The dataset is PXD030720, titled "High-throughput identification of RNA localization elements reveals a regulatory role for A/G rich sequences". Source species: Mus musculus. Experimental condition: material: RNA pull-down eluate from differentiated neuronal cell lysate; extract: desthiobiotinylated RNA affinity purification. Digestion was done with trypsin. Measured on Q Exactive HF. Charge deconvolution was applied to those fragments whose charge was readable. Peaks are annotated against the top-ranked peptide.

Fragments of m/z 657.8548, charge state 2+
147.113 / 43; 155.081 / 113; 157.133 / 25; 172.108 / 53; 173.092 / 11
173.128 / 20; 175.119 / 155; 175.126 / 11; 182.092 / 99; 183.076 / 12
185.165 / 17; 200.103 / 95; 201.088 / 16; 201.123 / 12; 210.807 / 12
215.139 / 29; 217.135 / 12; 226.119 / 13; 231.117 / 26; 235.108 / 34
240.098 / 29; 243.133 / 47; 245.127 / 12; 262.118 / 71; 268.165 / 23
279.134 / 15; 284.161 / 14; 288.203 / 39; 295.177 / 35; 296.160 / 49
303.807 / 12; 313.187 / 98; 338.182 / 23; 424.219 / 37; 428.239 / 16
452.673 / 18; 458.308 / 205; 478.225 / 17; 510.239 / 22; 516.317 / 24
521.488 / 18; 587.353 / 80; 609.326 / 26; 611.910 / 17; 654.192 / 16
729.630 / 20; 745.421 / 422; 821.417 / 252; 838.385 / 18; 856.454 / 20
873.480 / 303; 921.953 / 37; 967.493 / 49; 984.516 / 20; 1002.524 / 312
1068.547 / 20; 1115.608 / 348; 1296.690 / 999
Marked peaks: 745.421 [y7]; 1115.608 [y10]; 1002.524 [y9]; 873.480 [y8]; 458.308 [y4]; 175.119 [y1]; 182.092 [b2-H2O]; 313.187 [b3]; 200.103 [b2]; 587.353 [y5]; 172.108 [a2]; 296.160 [b3-NH3]; 243.133 [internal LE]; 288.203 [y2]; 424.219 [b4-H2O]; 295.177 [b3-H2O]; 215.139 [internal LE-CO]; 856.454 [y8-NH3]; 984.516 [y9-H2O]; 201.088 [internal AE]; 428.239 [y8-H2O^2]; 183.076 [b2-NH3]; 173.092 [internal AE-CO]
Call: QALEQSAEGLIR
Est. probability: 99%
Alternatives: none found
PTMs: none | Chemical formula: C55H95N17O20 | Monoisotopic mass: 1313.6939 Da | Intensity explained: 54% | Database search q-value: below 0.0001 | Organism: Mus musculus | Observed mass: 1313.695 Da